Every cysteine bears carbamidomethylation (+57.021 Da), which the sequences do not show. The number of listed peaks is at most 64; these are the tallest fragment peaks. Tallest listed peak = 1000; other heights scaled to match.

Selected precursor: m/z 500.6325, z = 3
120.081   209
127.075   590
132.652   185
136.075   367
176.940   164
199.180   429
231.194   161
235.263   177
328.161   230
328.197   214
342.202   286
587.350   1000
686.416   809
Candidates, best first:
* LIDVYPLVGGNVIK (prob. 60%)
Neutral mass: 1498.876 Da
Peak annotations: {"y6": 587.350, "y7": 686.416, "b3": 342.202, "a2": 199.180, "int(VGGN)": 328.161, "imm Y": 136.075}

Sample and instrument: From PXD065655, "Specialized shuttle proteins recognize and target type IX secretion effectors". Sampled organism(s): Flavobacterium johnsoniae. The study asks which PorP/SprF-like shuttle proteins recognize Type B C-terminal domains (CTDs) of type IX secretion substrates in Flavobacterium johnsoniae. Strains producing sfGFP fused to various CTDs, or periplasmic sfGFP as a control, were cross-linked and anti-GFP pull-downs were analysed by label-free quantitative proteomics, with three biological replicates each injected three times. Recorded for this sample: strain: CJ1827 (streptomycin-resistant derivative of ATCC 17061); material: cell lysate; medium: Casitone Yeast Extract (CYE); extract: anti-GFP co-immunoprecipitation after DSSO cross-linking. Digestion was done with trypsin. The mass spectrometer was Q Exactive Plus. These are deconvoluted peaks, so an ion of higher charge, the precursor included, can appear at its 1+ m/z.